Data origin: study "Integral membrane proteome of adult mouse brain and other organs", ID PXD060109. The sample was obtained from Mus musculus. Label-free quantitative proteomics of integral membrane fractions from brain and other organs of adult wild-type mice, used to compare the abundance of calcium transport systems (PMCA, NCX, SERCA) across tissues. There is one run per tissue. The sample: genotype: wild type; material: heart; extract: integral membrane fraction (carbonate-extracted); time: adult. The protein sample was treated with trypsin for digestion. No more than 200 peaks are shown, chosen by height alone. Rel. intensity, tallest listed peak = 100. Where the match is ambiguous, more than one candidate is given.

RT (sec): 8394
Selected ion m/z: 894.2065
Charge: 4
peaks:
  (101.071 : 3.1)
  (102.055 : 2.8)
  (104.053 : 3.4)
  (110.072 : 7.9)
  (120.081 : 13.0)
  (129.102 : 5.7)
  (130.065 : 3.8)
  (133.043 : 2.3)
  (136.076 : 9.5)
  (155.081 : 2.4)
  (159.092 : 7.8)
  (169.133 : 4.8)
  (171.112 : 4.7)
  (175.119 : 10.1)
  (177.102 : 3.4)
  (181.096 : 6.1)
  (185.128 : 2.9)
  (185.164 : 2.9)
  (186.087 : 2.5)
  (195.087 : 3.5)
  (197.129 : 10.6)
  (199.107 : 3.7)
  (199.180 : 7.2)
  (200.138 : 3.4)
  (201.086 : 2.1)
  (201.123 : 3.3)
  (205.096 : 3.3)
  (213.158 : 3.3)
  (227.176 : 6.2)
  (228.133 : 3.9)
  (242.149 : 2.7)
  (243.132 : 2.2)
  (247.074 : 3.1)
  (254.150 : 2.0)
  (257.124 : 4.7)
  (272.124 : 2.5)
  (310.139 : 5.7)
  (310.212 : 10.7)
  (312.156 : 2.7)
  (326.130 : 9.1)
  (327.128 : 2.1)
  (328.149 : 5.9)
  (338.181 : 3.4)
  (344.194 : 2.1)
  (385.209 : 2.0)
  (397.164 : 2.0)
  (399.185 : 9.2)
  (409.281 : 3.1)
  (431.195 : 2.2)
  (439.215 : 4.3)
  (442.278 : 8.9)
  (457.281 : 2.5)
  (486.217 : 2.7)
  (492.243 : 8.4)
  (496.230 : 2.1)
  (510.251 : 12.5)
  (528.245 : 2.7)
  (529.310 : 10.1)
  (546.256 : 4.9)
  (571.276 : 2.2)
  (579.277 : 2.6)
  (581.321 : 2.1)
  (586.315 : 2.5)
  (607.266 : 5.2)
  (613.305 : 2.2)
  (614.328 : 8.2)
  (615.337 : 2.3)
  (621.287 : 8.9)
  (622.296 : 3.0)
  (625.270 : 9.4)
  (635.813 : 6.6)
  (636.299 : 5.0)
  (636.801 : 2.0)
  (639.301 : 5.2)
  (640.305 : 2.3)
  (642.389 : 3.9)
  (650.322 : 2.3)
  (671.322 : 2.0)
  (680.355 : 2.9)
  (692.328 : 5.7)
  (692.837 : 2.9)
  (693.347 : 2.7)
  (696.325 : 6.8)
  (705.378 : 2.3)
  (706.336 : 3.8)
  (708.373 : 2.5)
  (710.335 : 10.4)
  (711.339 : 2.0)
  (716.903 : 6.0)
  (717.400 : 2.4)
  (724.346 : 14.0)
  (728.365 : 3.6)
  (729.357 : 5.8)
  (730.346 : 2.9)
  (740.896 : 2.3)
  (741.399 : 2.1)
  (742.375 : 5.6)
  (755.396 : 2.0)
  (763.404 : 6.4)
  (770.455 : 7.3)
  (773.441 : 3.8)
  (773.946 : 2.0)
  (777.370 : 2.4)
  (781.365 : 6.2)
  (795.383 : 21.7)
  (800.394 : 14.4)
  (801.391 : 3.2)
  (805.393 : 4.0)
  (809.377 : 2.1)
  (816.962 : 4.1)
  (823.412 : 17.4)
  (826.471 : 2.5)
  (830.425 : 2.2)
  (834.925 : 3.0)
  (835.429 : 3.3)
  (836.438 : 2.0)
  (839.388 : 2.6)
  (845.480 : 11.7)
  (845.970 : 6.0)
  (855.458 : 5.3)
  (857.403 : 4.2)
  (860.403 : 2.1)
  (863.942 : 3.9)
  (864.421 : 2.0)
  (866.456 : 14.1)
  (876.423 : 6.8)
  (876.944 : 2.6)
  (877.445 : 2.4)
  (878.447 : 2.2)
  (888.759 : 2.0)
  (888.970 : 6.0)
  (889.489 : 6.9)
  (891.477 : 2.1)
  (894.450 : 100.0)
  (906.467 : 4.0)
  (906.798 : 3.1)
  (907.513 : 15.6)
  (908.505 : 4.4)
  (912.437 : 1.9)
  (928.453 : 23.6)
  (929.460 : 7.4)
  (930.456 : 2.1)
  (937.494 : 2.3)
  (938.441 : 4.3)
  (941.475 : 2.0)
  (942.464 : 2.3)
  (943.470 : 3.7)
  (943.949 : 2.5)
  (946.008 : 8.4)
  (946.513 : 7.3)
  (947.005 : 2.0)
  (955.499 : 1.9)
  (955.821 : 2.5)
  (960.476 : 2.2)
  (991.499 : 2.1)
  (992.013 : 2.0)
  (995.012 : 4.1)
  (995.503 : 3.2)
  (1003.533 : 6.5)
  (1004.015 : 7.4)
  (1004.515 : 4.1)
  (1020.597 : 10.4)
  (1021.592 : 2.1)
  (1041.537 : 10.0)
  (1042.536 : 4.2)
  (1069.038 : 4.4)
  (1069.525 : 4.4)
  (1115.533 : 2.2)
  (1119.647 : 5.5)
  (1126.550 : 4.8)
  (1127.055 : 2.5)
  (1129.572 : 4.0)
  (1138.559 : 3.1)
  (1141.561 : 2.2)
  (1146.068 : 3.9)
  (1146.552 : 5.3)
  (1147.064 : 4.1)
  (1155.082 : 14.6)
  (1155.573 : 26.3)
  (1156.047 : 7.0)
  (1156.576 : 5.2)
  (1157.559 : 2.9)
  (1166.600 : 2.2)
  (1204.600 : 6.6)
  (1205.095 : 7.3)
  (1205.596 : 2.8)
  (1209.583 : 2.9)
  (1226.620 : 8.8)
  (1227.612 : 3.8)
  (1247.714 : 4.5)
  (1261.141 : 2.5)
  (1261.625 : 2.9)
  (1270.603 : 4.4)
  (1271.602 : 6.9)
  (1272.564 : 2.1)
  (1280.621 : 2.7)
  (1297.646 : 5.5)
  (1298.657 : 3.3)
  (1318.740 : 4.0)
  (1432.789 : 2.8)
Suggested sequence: [-17.0265]-QLSPTEAFPVLVGDMDNSGSLNAQVIHQLSPGLR
Estimated probability: 99%
Also possible: none found
PTMs: cyclisation to pyroglutamate on the N-terminus; Precursor error: +1.0 ppm; Share of listed intensity explained: 37%; Bond coverage: 26 of 33; Source protein: Mitochondrial import receptor subunit TOM40 homolog (Tomm40, Q9QYA2); Protein positions: 140-173; Taxon: Mus musculus; Observed mass: 3572.797 Da
What each peak is: 175.12 (y(1)); 442.28 (y(4)); 529.31 (y(5)); 642.39 (y(6)); 770.46 (y(7)); 907.51 (y(8)); 1020.60 (y(9)); 1119.65 (y(10)); 1247.71 (y(11)); 1318.74 (y(12)); 1432.79 (y(13)); 716.90 (y(13) 2+); 773.44 (y(14) 2+); 816.96 (y(15) 2+); 845.48 (y(16) 2+); 946.01 (y(18) 2+); 1003.53 (y(19) 2+); 1069.04 (y(20) 2+); 1126.55 (y(21) 2+); 1155.08 (y(22) 2+); 1204.60 (y(23) 2+); 1261.14 (y(24) 2+); 906.47 (y(26) 3+); 955.50 (y(27) 3+); 312.16 (b(3)); 510.25 (b(5)); 639.30 (b(6)); 710.34 (b(7)); 857.40 (b(8)); 1166.60 (b(11)); 889.49 (y(8)-H2O); 937.49 (y(18)-NH3 2+); 995.01 (y(19)-NH3 2+); 1146.07 (y(22)-H2O 2+); 1146.55 (y(22)-NH3 2+); 492.24 (b(5)-H2O); 621.29 (b(6)-H2O); 692.33 (b(7)-H2O); 839.39 (b(8)-H2O); 197.13 (a(2)); 272.12 (internal VGD); 310.14 (internal PTE-H2O); 310.21 (internal PVL); 328.15 (internal PTE); 344.19 (internal FPV); 385.21 (internal LVGD); 399.19 (internal PTEA); 409.28 (internal PVLV); 457.28 (internal FPVL); 546.26 (internal PTEAF); 101.07 (immonium Q); 102.06 (immonium E); 104.05 (immonium M); 110.07 (immonium H); 120.08 (immonium F); 622.30 (b(6)-H2O isotope); 640.31 (b(6) isotope); 711.34 (b(7) isotope); 717.40 (y(13) 2+ isotope); 773.95 (y(14) 2+ isotope); 906.80 (y(26) 3+ isotope); 946.51 (y(18) 2+ isotope); 1021.59 (y(9) isotope); 1127.06 (y(21) 2+ isotope); 1147.06 (y(22)-NH3 2+ isotope); 1155.57 (y(22) 2+ isotope); 1205.10 (y(23) 2+ isotope); 1205.60 (y(23) 2+ 2nd isotope)